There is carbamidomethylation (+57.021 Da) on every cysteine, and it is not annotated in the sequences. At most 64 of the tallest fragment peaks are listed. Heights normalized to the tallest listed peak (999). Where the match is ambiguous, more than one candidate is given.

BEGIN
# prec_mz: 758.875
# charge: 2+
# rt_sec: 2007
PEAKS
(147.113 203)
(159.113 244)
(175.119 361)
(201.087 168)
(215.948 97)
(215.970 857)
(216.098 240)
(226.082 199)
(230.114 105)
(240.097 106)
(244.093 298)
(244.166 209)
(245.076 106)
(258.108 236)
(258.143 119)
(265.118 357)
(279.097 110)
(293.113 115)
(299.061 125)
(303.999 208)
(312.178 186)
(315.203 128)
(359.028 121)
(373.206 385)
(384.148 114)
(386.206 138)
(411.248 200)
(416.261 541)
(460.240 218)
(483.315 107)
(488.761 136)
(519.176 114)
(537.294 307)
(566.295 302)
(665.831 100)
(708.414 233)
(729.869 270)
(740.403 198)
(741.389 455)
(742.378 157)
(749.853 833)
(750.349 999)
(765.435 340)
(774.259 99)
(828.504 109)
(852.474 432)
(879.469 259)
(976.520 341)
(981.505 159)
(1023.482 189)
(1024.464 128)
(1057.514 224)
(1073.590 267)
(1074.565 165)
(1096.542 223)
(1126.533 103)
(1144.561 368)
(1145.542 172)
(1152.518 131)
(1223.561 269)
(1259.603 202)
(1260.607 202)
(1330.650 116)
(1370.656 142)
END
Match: SVEEEDRVLSPEK (90%)
Modified residues: none | Theoretical neutral mass: 1515.7417 Da | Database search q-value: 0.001 | From protein: Reticulon (RTN4, F1N405)
Identified fragments: 147.113 = y1; 159.113 = a2; 258.143 = y2-H2O; 373.206 = y3; 460.240 = y4; 665.831 = y11²⁺; 828.504 = y7; 1057.514 = b9; 1126.533 = b10-H2O; 1144.561 = b10; 1330.650 = y11; 1370.656 = b12
Probable co-eluting peptide: QEYDESGPSIVHR (2+, m/z 758.86): 175.119 = y1; 258.108 = b2; 312.178 = y2; 411.248 = y3; 708.414 = y6; 765.435 = y7; 852.474 = y8; 1096.542 = y10; 1259.603 = y11

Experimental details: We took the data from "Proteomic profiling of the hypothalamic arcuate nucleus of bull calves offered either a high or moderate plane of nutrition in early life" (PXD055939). Species sampled: Bos taurus. Experimental condition: material: hypothalamic arcuate nucleus. Protein cleavage by trypsin. The mass spectrometer used was Q Exactive HF, with HCD as the fragmentation method.